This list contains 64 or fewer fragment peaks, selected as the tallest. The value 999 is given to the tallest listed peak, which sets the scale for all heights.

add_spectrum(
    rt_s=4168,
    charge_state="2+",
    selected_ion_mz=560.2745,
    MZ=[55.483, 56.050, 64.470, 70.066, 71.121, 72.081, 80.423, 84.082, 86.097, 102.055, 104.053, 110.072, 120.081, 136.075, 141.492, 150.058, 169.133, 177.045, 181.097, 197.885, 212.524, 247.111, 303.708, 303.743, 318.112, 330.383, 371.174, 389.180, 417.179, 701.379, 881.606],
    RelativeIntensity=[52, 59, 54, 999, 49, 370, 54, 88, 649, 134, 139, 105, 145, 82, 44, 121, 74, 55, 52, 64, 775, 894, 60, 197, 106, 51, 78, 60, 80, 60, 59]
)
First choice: EGMVITIEPM
Posterior probability: 0.60
Competing matches: none
Peak assignments: 70.066 = imm. P; 72.081 = imm. V; 86.097 = imm. L/I; 102.055 = a1; 104.053 = imm. M; 150.058 = y1; 247.111 = y2; 318.112 = b3; 417.179 = b4

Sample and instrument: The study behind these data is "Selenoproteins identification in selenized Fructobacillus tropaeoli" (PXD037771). Biological source: Fructobacillus tropaeoli. Sample details: strain: CRL 2034; material: cell-free extract; medium: MRSf; time: 24 h growth; extract: size-exclusion chromatography selenium peak fraction, trypsin digest. Digestion: trypsin. Instrument = Q Exactive HF; fragmentation = HCD.